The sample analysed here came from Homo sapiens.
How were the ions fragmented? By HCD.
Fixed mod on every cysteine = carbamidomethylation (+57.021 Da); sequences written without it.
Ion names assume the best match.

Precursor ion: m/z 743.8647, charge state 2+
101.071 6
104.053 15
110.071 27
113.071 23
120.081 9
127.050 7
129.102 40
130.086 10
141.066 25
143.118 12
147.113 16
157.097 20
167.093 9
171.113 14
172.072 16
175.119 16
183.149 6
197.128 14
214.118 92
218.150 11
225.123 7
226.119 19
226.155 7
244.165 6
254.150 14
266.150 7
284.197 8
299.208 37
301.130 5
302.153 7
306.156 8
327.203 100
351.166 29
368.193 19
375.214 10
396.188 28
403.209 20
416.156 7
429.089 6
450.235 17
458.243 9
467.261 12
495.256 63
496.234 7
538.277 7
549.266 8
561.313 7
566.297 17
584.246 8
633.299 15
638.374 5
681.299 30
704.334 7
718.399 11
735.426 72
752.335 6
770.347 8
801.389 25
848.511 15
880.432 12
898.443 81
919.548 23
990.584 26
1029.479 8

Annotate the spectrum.
147.113 -> y1+ +K, 218.150 -> y2+ +A, 633.299 -> y5+ +HYD, 704.334 -> y6+ +A, 801.389 -> y7+ +P, 898.443 -> y8+ +P, 1029.479 -> y9+ +M, 157.097 -> b1+ +[+43.0058]-L, 214.118 -> b2+ +G, 327.203 -> b3+ +L, 458.243 -> b4+ +M, 130.086 -> y1-NH3+, 880.432 -> y8-H2O+, 129.102 -> a1+, 299.208 -> a3+, 143.118 -> internal-GL-CO, 171.113 -> internal-GL, 266.150 -> internal-PPA, 301.130 -> internal-HY, 302.153 -> internal-GLM, 306.156 -> internal-PAH, 403.209 -> internal-PPAH, 416.156 -> internal-HYD, 584.246 -> internal-PAHYD, 681.299 -> internal-PPAHYD, 104.053 -> Imm-M, 110.071 -> Imm-H

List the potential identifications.
[+43.0058]-LGLMMPPAHYDAK (prob. 99%)

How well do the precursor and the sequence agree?
Computed m/z 743.8627, giving +2.7 ppm error.

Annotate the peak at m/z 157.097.
Peak m/z 157.097 -> b1+: the first residue (L), charge 1+.

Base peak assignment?
It is b3+ at m/z 327.203: the first 3 residues (LGL), charge 1+.

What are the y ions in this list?
y1, y2, y5, y6, y7, y8 and y9.